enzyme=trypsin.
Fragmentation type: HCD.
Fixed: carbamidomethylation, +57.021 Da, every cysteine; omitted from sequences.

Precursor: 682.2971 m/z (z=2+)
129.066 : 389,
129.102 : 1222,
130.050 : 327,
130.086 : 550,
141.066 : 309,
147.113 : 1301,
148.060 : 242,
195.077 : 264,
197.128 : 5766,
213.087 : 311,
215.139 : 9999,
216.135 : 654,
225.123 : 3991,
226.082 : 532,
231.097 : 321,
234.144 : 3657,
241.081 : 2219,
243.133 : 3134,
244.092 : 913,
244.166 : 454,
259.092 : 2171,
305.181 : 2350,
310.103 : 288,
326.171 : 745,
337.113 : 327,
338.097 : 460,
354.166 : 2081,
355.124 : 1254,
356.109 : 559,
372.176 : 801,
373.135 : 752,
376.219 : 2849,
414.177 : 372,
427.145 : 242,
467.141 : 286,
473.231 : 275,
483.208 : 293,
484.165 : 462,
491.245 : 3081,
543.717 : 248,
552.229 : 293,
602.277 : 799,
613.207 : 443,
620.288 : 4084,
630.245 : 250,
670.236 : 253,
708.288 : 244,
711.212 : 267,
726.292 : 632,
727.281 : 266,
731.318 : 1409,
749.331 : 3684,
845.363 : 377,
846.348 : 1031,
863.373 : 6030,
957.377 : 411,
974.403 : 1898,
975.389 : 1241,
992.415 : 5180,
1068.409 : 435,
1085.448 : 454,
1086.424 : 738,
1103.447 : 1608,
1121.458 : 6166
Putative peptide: ELEENEEDAASK
Estimated probability: 0.99
Modified residues: none | Calculated monoisotopic mass: 1362.5787 Da | Mass error: +0.7 ppm | Intensity explained: 84% | Cleavages seen: 10 of 11 | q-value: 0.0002 | Measured neutral mass: 1362.580 Da | Stretches of unproven order: E1-L2
Fragment matches:
129.10	y(1)-H2O
130.09	y(1)-NH3
147.11	y(1)
215.14	a(2)
216.14	y(2)-H2O
225.12	b(2)-H2O
226.08	int EN-H2O
231.10	int EE-CO
234.14	y(2)
241.08	int EE-H2O
243.13	b(2)
244.09	int EN
259.09	int EE
305.18	y(3)
354.17	b(3)-H2O
355.12	int EEN-H2O
372.18	b(3)
373.14	int EEN
376.22	y(4)
473.23	y(5)-H2O
483.21	b(4)-H2O
491.25	y(5)
552.23	y(10)-H2O^2
602.28	y(6)-H2O
620.29	y(6)
726.29	b(6)-H2O
727.28	b(6)-NH3
731.32	y(7)-H2O
749.33	y(7)
845.36	y(8)-H2O
846.35	y(8)-NH3
863.37	y(8)
974.40	y(9)-H2O
975.39	y(9)-NH3
992.42	y(9)
1103.45	y(10)-H2O
1121.46	y(10)